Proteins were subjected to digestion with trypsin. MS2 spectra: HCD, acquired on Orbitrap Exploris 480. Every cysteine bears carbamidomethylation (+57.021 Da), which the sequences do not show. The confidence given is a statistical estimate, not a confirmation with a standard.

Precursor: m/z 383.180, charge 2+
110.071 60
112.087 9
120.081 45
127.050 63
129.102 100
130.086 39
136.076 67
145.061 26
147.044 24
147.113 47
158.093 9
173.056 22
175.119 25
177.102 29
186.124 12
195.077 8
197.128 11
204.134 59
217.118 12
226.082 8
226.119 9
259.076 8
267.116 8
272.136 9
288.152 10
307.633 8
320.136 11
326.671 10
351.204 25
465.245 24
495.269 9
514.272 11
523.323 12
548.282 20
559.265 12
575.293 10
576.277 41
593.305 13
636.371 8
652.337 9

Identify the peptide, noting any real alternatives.
1) GDQNFGK, 99%

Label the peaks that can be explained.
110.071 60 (none)
112.087 9 (none)
120.081 45 (imm. F)
127.050 63 (none)
129.102 100 (y1-H2O)
130.086 39 (y1-NH3)
136.076 67 (none)
145.061 26 (a2)
147.044 24 (none)
147.113 47 (y1)
158.093 9 (none)
173.056 22 (b2)
175.119 25 (none)
177.102 29 (none)
186.124 12 (y2-H2O)
195.077 8 (none)
197.128 11 (none)
204.134 59 (y2)
217.118 12 (none)
226.082 8 (none)
226.119 9 (none)
259.076 8 (none)
267.116 8 (none)
272.136 9 (none)
288.152 10 (none)
307.633 8 (none)
320.136 11 (none)
326.671 10 (none)
351.204 25 (y3)
465.245 24 (y4)
495.269 9 (none)
514.272 11 (none)
523.323 12 (none)
548.282 20 (none)
559.265 12 (none)
575.293 10 (none)
576.277 41 (y5-NH3)
593.305 13 (y5)
636.371 8 (none)
652.337 9 (none)